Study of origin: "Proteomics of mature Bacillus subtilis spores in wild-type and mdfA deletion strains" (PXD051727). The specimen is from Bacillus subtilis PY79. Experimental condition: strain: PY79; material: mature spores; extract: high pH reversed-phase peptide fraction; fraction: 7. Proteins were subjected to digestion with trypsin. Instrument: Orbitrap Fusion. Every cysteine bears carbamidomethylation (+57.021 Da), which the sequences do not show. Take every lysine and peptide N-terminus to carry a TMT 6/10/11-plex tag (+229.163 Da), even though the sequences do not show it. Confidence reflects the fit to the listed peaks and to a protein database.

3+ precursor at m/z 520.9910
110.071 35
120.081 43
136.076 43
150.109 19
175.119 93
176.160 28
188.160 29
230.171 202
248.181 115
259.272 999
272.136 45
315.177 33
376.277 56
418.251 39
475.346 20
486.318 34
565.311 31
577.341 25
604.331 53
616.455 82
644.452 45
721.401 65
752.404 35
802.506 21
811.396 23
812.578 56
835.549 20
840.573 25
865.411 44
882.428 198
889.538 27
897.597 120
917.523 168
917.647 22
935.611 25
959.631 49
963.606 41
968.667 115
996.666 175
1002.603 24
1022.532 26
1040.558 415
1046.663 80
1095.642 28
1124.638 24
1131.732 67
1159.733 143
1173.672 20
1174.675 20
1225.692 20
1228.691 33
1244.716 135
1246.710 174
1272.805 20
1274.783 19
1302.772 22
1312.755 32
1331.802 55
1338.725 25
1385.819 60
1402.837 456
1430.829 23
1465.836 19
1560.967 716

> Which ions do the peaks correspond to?
- y1 +R, 175.119
- y5, 565.311
- y7 +GV, 721.401
- y9 +PV, 917.523
- y10 +K, 1274.783
- b2 +GK, 644.452
- b4 +PV, 840.573
- b5 +G, 897.597
- b6 +V, 996.666
- b7 +Y, 1159.733
- b8 +I, 1272.805
- y3-NH3, 272.136
- a2, 616.455
- a4, 812.578
- a6, 968.667
- a7, 1131.732
- parent, 1560.967
- imm(Y), 136.076
- whole tag, 230.171

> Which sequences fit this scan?
1. GKPVGVYIGGR, probability 0.99